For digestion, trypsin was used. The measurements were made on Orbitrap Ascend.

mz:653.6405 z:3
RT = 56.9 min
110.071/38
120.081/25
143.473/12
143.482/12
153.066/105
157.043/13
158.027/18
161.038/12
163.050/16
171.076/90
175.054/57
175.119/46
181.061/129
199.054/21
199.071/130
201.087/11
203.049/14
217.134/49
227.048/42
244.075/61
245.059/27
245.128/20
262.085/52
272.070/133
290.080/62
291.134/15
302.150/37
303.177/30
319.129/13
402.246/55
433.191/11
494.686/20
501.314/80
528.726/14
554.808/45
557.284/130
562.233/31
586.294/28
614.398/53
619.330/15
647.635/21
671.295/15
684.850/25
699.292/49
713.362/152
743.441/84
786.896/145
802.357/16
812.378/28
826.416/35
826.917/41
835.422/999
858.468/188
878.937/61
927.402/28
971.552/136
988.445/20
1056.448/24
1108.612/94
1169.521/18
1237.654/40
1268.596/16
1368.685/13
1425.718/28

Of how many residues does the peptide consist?
A total of 16 residues.

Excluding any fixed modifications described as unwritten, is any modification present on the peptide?
Yes. The peptide carries the following: acetylation on the N-terminus and carbamidomethylation on C1.

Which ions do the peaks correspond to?
ion	m/z
y1	175.119
y2	303.177
y3	402.246
y4	501.314
y5	614.398
y6	743.441
y7	858.468
y8	971.552
y9	1108.612
y9²⁺	554.808
y10	1237.654
y10²⁺	619.330
y11	1368.685
y11²⁺	684.850
y12	1425.718
y12²⁺	713.362
y13²⁺	786.896
y14²⁺	835.422
y14³⁺	557.284
y15²⁺	878.937
y15³⁺	586.294
b1	203.049
b2	290.080
b8²⁺	494.686
y14-H2O²⁺	826.416
b2-H2O	272.070
a1	175.054
a2	262.085
parent-H2O³⁺	647.635
internal-PF-CO	217.134
internal-PF	245.128
internal-PFG	302.150
internal-PFGM	433.191
internal-PFGME	562.233
internal-PFGMEH	699.292
imm(H)	110.071
imm(F)	120.081
y14-H2O²⁺ 13C	826.917

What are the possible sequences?
(ac)-C(cam)SPFGMEHLDEIVVQR
Conf.: fairly confident